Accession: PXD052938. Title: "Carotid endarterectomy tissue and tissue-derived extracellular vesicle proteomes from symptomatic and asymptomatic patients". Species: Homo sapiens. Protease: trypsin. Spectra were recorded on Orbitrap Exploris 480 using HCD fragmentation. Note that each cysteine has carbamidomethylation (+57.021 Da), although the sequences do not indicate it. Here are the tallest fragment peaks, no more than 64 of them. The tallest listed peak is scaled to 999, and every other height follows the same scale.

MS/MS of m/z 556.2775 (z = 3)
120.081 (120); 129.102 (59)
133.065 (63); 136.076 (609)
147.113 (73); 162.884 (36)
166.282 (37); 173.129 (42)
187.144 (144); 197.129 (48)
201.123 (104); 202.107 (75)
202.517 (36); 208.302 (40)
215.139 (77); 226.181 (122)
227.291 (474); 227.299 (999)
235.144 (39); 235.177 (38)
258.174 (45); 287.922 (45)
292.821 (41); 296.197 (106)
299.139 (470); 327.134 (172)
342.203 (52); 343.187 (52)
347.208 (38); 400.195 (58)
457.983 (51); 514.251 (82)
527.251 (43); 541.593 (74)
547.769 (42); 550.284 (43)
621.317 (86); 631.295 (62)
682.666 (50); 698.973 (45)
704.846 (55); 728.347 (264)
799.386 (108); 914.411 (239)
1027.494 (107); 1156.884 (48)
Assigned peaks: y(5) 631.295, y(6) 728.347, y(7) 799.386, y(7)^2 400.195, y(8) 914.411, y(9) 1027.494, y(9)^2 514.251, y(11)^2 621.317, b(2) 327.134, b(4) 527.251, a(2) 299.139, internal-VT-CO 173.129, internal-TI-CO 187.144, internal-TI-H2O 197.129, internal-VT 201.123, internal-TI 215.139, internal-IID 342.203, imm. F 120.081, imm. Y 136.076
Putative peptide: YYVTIIDAPGHRDF (high)
Share of listed intensity explained: 51%
Cleavages seen: 8 of 13
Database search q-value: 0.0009
Observed mass: 1665.811 Da